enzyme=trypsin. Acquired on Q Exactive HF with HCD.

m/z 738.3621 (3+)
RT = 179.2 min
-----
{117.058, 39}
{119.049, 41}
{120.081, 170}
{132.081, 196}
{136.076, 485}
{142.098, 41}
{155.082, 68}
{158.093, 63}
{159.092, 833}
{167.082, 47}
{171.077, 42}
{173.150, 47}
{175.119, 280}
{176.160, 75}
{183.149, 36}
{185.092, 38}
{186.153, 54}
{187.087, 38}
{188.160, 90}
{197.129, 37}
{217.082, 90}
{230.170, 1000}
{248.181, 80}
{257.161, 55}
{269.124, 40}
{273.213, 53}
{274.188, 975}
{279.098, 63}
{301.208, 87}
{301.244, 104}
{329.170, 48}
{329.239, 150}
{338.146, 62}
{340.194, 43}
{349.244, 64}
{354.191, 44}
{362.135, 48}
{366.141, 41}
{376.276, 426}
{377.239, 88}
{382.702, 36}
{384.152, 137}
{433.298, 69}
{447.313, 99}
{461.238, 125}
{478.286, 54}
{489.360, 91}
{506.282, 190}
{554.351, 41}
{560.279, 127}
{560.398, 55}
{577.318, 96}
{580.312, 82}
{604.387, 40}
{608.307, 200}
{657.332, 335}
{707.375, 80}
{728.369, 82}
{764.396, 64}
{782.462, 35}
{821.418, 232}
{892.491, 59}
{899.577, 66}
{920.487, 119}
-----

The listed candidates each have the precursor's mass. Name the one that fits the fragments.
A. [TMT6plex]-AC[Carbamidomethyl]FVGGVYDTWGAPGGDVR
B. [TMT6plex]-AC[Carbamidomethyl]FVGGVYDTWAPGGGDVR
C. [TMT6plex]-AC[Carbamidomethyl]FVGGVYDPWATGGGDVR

Select B ([TMT6plex]-AC[Carbamidomethyl]FVGGVYDTWAPGGGDVR). How many b and y ions does each candidate match? 10 for A, 13 for B and 10 for C.

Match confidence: firm
Labelled peaks: 120.08 immonium F; 136.08 immonium Y; 155.08 int(PG); 158.09 y1-NH3; 159.09 immonium W; 175.12 y1; 217.08 int(DT); 230.17 cleaved tag; 257.16 y2-NH3; 269.12 int(PGGG); 273.21 a1; 274.19 y2; 279.10 int(YD); 301.21 b1; 329.17 y7++; 384.15 int(PGGGD); 461.24 b2; 560.28 y6; 580.31 a3; 608.31 b3; 657.33 y7; 707.38 b4; 728.37 y8; 764.40 b5; 821.42 b6; 892.49 a7; 920.49 b7